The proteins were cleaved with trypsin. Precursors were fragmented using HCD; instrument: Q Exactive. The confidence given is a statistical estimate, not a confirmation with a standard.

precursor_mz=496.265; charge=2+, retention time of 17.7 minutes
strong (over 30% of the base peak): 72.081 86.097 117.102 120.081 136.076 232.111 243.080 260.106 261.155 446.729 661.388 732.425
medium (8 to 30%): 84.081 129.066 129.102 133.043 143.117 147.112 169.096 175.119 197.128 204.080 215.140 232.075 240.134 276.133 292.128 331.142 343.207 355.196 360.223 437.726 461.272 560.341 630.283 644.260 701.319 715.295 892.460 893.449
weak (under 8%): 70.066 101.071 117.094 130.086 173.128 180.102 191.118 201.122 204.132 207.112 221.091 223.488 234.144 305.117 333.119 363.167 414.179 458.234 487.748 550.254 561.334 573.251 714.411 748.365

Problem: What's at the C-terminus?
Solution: The residue is lysine (K).

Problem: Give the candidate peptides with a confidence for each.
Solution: VC(cam)ATVTVGGK
Confidence: 0.99
Lower-ranked matches: none close

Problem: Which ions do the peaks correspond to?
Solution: 147.112 y1, 204.132 y2, 261.155 y3, 360.223 y4, 461.272 y5, 560.341 y6, 661.388 y7, 732.425 y8, 892.460 y9, 446.729 y9++, 260.106 b2, 331.142 b3, 129.102 y1-H2O, 130.086 y1-NH3, 714.411 y8-H2O, 437.726 y9-H2O++, 414.179 b4-H2O, 232.111 a2, 487.748 p-NH3++, 173.128 internal TV-CO, 201.122 internal TV, 204.080 internal C(cam)A-CO, 232.075 internal C(cam)A, 333.119 internal C(cam)AT, 72.081 imm V, 84.081 imm K-NH3, 133.043 imm C(cam)

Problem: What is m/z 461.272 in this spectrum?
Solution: It is y5 at m/z 461.272: the last 5 residues (TVGGK), charge 1+.

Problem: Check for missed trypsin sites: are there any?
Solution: Zero missed sites.

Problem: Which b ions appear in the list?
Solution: b2 and b3.